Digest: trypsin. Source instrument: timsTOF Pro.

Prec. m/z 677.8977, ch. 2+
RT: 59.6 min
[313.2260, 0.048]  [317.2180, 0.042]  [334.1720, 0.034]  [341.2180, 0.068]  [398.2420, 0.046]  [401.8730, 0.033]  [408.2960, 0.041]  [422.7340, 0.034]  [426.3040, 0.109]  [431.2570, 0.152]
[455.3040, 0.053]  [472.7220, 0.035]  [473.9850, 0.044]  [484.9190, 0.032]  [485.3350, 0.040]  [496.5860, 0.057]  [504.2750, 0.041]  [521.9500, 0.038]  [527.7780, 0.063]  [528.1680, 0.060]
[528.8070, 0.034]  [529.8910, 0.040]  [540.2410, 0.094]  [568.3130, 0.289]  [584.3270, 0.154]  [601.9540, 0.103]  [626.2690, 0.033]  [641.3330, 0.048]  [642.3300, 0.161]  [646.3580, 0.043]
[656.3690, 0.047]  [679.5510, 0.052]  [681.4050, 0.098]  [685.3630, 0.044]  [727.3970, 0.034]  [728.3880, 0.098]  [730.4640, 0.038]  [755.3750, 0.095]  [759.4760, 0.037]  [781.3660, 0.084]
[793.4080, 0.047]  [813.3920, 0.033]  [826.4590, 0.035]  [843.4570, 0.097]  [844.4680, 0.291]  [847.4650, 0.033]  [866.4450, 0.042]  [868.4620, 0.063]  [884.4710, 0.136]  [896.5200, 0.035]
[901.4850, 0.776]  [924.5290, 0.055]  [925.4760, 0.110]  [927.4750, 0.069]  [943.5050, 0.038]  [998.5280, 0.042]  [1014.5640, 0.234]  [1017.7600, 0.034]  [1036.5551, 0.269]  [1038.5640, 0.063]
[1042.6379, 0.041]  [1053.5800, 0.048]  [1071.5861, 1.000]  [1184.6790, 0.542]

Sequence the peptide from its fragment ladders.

The precursor m/z of 677.8977 at charge 2+ translates to a neutral mass of 1353.781 Da.

We read the y series from the C-terminus, starting from water plus a proton (19.018):
y 317.2180: +298.2002 = an unassigned stretch
y 431.2570: +114.0390 = N
y 568.3130: +137.0560 = H
y 681.4050: +113.0920 = L/I
y 844.4680: +163.0630 = Y
y 901.4850: +57.0170 = G
y 1014.5640: +113.0790 = L/I
y 1071.5861: +57.0221 = G
y 1184.6790: +113.0929 = L/I
Subtract the last y ion from the whole peptide (MH+): 170.11 = a gap (could be A + V, or G + L/I, in either order)

b series, N-terminal residue first, counted from a proton (1.007):
b 341.2180: +340.2107 = an unassigned stretch
b 924.5290: +583.3110 = an unassigned stretch
b 1038.5640: +114.0350 = N
Remainder from the last b ion to MH+ minus water: 298.21 = an unassigned stretch

So far the sequence reads <170.11>LGLGYLHN<298.2002>, with masses in place of the unread parts. L = Leu or Ile.

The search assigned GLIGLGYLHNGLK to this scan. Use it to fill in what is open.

170.11 Da is GL, whose residues add up to 170.106.
298.2002 Da is GLK, whose residues add up to 298.200.
The peptide's calculated mass is 1353.777 Da.

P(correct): 99%
Peak labels: y3 = 317.2180, LGY internal = 334.1720, b4 = 341.2180, y7++ = 422.7340, y4 = 431.2570, y10-NH3++ = 527.7780, y5 = 568.3130, y11-NH3++ = 584.3270, b7-H2O = 656.3690, y6 = 681.4050, y7 = 844.4680, y8-NH3 = 884.4710, y8 = 901.4850, b9 = 924.5290, y9 = 1014.5640, b10 = 1038.5640, y10 = 1071.5861, y11 = 1184.6790